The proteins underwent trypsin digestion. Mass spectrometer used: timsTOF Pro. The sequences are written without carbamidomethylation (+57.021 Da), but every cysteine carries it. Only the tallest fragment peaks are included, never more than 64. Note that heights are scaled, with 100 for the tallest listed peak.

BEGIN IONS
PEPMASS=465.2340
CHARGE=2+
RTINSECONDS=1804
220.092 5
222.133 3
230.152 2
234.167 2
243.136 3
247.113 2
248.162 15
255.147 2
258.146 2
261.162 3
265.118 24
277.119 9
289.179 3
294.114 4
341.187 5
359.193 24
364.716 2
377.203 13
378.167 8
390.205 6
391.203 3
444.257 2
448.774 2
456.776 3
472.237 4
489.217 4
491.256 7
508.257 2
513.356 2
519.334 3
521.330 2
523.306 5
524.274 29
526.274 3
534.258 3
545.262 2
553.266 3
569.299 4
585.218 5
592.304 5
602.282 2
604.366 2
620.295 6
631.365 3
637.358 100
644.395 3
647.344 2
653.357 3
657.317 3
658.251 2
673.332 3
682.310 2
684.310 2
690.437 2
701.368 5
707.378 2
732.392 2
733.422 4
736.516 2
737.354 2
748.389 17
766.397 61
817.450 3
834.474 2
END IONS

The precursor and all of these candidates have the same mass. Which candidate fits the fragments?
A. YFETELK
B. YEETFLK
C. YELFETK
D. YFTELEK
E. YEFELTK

C, YELFETK. Count of matched b and y ions: 1 for A, 2 for B, 7 for C, 1 for D and 4 for E.

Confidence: high
Fragment annotation:
y2-H2O 230.15
int EL 243.14
y2 248.16
int LF 261.16
a2 265.12
int FE 277.12
y3-H2O 359.19
y3 377.20
int FET 378.17
int ELF 390.21
y4 524.27
b4 553.27
y5 637.36
b5 682.31
y6-H2O 748.39
y6 766.40